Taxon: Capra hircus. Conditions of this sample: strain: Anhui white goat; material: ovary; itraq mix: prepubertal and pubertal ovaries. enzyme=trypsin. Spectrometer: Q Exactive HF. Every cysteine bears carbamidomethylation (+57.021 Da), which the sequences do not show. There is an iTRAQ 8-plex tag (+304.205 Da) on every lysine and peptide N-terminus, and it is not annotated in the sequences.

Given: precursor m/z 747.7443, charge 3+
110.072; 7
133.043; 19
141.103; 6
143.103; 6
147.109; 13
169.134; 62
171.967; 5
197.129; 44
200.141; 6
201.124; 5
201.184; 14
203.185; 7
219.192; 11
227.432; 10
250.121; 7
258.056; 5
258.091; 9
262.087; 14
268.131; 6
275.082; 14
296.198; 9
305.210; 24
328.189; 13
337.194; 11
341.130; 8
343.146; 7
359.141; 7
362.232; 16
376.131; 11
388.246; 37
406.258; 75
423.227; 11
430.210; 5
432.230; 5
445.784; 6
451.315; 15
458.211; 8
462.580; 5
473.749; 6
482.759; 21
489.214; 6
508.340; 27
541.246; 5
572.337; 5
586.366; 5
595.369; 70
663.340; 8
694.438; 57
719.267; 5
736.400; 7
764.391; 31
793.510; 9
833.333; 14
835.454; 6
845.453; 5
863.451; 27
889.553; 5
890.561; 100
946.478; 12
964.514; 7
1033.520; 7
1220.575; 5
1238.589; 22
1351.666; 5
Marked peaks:
* 451.315 = y1+ +K
* 508.340 = y2+ +G
* 595.369 = y3+ +S
* 694.438 = y4+ +V
* 793.510 = y5+ +V
* 890.561 = y6+ +P
* 445.784 = y6++
* 406.258 = b1+ +T
* 663.340 = b3+ +PC
* 764.391 = b4+ +T
* 863.451 = b5+ +V
* 964.514 = b6+ +T
* 1238.589 = b8+ +CN
* 1351.666 = b9+ +I
* 388.246 = y5-H2O++
* 845.453 = b5-H2O+
* 946.478 = b6-H2O+
* 1220.575 = b8-H2O+
* 736.400 = a4+
* 169.134 = int PV-CO
* 197.129 = int PV
* 201.124 = int TV
* 258.091 = int PC
* 262.087 = int CT
* 275.082 = int CN
* 296.198 = int PVV
* 376.131 = int TCN
* 489.214 = int TCNI
* 133.043 = imm(C(cam))
* 305.210 = whole tag
Possible sequences:
1) TPCTVTCNIPVVSGK: 99%
Calculated mass: 2240.2118 Da; Bond coverage: 12 of 14; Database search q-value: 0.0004; From protein: Fibrinogen beta chain (FGB, A0A452ENA3); Organism: Capra hircus; Precursor neutral mass: 2240.211 Da; Order not shown by the fragments: P2-C3, C7-N8